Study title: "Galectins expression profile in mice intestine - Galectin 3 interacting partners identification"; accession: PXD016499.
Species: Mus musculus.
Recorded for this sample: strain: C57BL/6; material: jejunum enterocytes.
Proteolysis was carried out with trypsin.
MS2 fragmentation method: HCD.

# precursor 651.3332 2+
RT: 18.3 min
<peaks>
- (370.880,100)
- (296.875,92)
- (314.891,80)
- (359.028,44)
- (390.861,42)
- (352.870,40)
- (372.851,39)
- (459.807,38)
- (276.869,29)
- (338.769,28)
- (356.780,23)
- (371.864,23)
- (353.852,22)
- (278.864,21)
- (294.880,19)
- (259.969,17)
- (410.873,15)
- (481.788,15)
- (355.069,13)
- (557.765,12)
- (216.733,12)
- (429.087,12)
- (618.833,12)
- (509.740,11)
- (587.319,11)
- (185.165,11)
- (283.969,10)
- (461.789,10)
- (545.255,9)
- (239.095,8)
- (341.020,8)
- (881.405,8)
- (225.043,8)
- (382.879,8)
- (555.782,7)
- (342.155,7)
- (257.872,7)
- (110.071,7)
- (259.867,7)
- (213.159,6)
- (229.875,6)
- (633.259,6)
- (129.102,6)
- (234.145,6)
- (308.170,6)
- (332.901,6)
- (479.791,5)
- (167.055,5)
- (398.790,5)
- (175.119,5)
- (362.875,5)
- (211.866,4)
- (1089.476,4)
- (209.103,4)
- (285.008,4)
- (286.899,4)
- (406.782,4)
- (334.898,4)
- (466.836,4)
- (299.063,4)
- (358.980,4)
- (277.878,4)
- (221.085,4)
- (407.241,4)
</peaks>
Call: VIAHNQYQNSK
Certainty: 0.90
Modified residues: none | Formula: C56H88N18O18 | Calculated mass: 1300.6524 Da | Cleavages seen: 4 of 10 | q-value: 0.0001 | Order taken from the database: V1-I2, N5-N9, S10-K11
Peak assignments: y8++ (509.740), a2 (185.165), y9++ (545.255), y7 (881.405), immonium H (110.071), b2 (213.159), y1-H2O (129.102), y2 (234.145)